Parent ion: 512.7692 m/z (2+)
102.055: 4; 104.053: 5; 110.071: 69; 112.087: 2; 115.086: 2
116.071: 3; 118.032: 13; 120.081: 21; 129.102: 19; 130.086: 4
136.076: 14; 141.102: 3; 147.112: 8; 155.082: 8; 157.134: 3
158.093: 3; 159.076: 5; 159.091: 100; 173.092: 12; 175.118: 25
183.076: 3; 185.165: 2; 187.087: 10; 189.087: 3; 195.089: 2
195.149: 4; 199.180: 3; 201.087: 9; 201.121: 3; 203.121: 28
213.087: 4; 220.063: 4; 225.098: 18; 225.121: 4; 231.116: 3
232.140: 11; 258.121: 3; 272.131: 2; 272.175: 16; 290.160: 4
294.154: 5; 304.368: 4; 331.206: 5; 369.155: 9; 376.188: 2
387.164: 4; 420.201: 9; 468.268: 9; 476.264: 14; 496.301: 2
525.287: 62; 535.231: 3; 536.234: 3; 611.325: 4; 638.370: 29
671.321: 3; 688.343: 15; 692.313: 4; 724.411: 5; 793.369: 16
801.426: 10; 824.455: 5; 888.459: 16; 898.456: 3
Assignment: EAWIGHVGR
P(correct): 99%
Modifications: none; Formula: C46H69N15O12; Theoretical neutral mass: 1023.5250 Da; Error: -1.1 ppm; Bonds covered: 7 of 8; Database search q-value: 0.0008; Measured neutral mass: 1023.524 Da; Order taken from the database: E1-A2
Ions assigned:
a1: 102.055
immonium H: 110.071
immonium R-NH3: 112.087
y1-NH3: 158.093
immonium W: 159.091
a2: 173.092
y1: 175.118
b2-H2O: 183.076
int(GH): 195.089
b2: 201.087
y2: 232.140
int(AW): 258.121
int(GHV): 294.154
y3: 331.206
b3-H2O: 369.155
b3: 387.164
y4: 468.268
y5: 525.287
y6: 638.370
y7: 824.455

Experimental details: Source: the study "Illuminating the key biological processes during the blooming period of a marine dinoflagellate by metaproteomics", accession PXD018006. Species: Prorocentrum donghaiense. Experimental condition: material: cells (field phytoplankton); setting: coastal sea, dinoflagellate bloom area; extract: tryptic peptides, high-pH reversed-phase fraction. Digestion protease: trypsin. Instrument: Q Exactive HF; fragmentation: HCD.